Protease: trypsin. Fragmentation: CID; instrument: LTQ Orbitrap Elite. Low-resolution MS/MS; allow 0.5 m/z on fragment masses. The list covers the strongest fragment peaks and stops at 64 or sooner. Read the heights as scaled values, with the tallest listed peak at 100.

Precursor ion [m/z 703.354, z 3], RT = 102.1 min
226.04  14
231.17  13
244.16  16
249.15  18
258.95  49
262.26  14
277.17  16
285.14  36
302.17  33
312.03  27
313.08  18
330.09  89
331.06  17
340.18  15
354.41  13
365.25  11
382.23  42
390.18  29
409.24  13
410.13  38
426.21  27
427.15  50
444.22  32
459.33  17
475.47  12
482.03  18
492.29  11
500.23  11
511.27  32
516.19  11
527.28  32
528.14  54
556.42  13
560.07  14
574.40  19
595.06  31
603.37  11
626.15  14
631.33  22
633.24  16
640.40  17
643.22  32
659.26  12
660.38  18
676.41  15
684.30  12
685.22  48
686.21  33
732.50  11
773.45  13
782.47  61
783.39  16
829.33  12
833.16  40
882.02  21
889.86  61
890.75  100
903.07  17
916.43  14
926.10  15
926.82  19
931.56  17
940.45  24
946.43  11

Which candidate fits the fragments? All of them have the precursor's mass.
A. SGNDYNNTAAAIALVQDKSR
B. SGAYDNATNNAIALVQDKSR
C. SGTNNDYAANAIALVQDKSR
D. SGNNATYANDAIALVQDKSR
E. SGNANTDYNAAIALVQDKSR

E, SGNANTDYNAAIALVQDKSR. Matched b and y fragment ions: 6 for A, 5 for B, 7 for C, 9 for D and 13 for E.

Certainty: near certain, 99%
Fragment assignments:
m/z 258.95: b3
m/z 262.26: y2
m/z 312.03: b4-H2O
m/z 330.09: b4
m/z 390.18: y3
m/z 426.21: b5-H2O
m/z 444.22: b5
m/z 633.24: y5
m/z 643.22: y12++ or b7-NH3
m/z 660.38: b7
m/z 732.50: y6
m/z 782.47: y14++
m/z 833.16: y15++
m/z 889.86: y16++
m/z 916.43: y8